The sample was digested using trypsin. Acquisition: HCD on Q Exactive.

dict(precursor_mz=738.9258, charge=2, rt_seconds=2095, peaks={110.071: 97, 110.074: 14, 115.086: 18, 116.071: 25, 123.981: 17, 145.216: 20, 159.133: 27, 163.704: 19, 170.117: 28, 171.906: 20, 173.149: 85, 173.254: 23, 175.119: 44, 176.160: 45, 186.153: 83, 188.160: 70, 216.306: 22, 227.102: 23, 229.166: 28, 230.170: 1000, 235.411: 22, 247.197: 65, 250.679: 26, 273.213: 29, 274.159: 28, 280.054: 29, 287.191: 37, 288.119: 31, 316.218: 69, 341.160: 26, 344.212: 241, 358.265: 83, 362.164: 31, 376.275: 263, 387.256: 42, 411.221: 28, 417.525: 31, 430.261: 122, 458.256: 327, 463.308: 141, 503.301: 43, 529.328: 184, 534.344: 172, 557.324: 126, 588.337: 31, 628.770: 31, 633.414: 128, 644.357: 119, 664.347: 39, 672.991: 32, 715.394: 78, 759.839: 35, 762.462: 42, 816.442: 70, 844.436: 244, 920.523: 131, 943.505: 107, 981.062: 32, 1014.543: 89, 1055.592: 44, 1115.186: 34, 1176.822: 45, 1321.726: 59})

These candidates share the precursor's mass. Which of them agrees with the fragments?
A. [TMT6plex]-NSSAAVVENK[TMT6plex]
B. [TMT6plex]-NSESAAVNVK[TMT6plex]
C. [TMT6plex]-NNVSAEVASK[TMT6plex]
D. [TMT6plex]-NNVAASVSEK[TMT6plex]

Choice C, [TMT6plex]-NNVSAEVASK[TMT6plex].

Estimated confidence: 99%
Annotation: 376.275 (y1), 463.308 (y2), 534.344 (y3), 633.414 (y4), 762.462 (y5), 920.523 (y7), 344.212 (b1), 458.256 (b2), 557.324 (b3), 644.357 (b4), 715.394 (b5), 844.436 (b6), 943.505 (b7), 1014.543 (b8), 358.265 (y1-H2O), 316.218 (a1), 430.261 (a2), 529.328 (a3), 816.442 (a6), 288.119 (internal-SAE), 230.170 (intact tag)